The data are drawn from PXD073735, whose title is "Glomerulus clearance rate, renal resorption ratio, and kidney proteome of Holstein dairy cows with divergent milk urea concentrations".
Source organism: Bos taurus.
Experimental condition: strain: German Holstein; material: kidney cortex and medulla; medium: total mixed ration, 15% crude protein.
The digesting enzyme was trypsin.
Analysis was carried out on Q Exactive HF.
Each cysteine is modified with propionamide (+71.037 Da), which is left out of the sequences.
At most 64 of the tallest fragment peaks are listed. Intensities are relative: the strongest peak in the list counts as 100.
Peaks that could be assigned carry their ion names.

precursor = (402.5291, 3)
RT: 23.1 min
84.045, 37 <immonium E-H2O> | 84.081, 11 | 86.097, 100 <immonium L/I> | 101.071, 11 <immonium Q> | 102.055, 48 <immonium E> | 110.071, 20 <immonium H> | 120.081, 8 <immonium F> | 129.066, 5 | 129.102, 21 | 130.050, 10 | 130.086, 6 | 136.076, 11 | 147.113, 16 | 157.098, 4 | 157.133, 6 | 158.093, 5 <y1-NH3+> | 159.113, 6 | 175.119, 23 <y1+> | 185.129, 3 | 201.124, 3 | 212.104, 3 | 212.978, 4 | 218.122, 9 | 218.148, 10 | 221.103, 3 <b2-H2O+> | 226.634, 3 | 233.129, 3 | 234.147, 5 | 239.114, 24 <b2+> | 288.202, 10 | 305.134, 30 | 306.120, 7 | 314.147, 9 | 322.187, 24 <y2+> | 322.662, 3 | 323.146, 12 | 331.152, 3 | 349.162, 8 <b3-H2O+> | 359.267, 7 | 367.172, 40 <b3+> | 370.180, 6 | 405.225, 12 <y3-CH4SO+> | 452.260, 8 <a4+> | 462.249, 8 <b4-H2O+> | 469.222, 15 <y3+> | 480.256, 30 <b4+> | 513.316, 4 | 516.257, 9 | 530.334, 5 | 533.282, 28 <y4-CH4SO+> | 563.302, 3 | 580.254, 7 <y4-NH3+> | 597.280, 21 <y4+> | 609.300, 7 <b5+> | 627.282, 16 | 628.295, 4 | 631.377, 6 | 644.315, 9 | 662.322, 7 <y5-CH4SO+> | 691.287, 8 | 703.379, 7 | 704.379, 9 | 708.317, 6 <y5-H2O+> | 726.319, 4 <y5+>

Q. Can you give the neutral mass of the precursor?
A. The calculation (m/z − 1.00728) × 3 returns 1204.565 Da.

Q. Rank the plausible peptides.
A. HTQLEQM(+15.99)FR, probability 0.99

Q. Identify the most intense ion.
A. For m/z 86.097, the assignment is immonium L/I: the immonium ion of leucine or isoleucine.

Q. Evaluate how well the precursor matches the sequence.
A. By calculation the m/z is 402.5292, which means an error of -0.3 ppm.